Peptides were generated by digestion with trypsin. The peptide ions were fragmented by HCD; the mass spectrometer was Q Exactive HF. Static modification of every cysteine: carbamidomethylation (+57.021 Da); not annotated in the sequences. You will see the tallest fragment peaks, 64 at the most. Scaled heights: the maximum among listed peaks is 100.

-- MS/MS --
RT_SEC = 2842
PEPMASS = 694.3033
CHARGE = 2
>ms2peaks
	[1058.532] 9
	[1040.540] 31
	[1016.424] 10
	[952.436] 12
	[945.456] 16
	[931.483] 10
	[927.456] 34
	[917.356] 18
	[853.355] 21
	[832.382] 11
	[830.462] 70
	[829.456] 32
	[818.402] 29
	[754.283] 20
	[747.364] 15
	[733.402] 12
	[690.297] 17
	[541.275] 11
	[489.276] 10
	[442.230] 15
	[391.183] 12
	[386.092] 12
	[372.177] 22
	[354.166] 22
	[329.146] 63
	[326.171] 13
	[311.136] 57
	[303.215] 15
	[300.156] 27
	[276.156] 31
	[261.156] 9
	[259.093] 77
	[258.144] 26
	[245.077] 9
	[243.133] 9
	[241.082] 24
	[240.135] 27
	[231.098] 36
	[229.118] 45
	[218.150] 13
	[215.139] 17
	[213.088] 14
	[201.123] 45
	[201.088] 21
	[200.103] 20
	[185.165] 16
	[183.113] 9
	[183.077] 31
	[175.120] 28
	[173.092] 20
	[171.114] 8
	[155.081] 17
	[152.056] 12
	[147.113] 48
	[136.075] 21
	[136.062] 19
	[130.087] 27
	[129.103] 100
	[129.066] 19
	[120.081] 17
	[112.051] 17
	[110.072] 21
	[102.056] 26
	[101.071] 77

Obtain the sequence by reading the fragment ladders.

The precursor appears at m/z 694.3033 with charge 2+; its neutral mass is 1386.592 Da.

For the y series, read from the C-terminus and start from water plus a proton (19.018):
y1 147.113: +128.095 = K
y2 276.156: +129.043 = E
y3 391.183: +115.027 = maybe D
y 917.356: +526.173 = an open gap
y 1016.424: +99.068 = V
Step from the last y ion to MH+: 371.18 = an open gap

The b-ion series, read from the N-terminus, with a start of 1.007 (one proton):
b2 259.093: +258.086 = maybe E + E
b3 372.177: +113.084 = L/I

These steps get as far as <gap 258.086>LV<gap 526.173><gap 115.027>EK, leaving the gaps open. Leu and Ile weigh the same, so both are written L.

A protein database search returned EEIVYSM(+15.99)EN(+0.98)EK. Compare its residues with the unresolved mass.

EE weighs 258.085, for the gap of 258.086.
YSM(+15.99)E weighs 526.173, for the gap of 526.173.
N(+0.98) weighs 115.027, for the gap of 115.027.
Whole peptide: calculated 1386.586 Da, measured 1386.592.

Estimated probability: 0.99
Peak labels: 102.06 -> a1 | 129.10 -> y1-H2O | 130.09 -> y1-NH3 | 136.08 -> imm(Y) | 147.11 -> y1 | 231.10 -> a2 | 241.08 -> b2-H2O | 258.14 -> y2-H2O | 259.09 -> b2 | 276.16 -> y2 | 354.17 -> b3-H2O | 372.18 -> b3 | 391.18 -> y3 | 690.30 -> y6-CH4SO | 853.36 -> y7-CH4SO | 917.36 -> y7 | 1016.42 -> y8